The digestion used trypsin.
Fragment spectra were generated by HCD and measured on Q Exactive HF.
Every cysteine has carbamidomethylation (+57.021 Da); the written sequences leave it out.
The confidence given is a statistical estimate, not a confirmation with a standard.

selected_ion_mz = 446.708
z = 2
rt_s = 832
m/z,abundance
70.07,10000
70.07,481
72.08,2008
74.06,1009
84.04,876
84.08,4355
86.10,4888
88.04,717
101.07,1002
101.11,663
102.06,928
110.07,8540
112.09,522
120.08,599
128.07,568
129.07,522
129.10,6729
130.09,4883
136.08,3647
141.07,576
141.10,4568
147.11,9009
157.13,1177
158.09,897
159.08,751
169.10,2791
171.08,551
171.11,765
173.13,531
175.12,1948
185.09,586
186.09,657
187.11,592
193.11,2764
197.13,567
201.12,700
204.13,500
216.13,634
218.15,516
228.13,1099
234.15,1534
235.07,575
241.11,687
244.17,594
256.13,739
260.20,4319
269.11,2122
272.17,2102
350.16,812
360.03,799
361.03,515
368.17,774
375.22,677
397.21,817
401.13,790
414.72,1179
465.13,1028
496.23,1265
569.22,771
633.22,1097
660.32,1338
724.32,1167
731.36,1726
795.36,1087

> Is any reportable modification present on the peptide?
Yes, modified as follows: oxidation on M4.

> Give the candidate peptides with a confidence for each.
  PASM(+15.99)DDIK: secure

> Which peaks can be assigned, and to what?
imm(P) 70.07
imm(K-NH3) 84.08
imm(L/I) 86.10
imm(D) 88.04
imm(K) 101.11
y1-H2O 129.10
y1-NH3 130.09
int. AS-H2O 141.07
a2 141.10
y1 147.11
int. AS 159.08
b2 169.10
a3 228.13
int. SM(+15.99) 235.07
b3 256.13
y2 260.20
y3 375.22
int. SM(+15.99)DD 465.13
b6-CH4SO 569.22
b6 633.22
y6-CH4SO 660.32
y6 724.32
y7-CH4SO 731.36
y7 795.36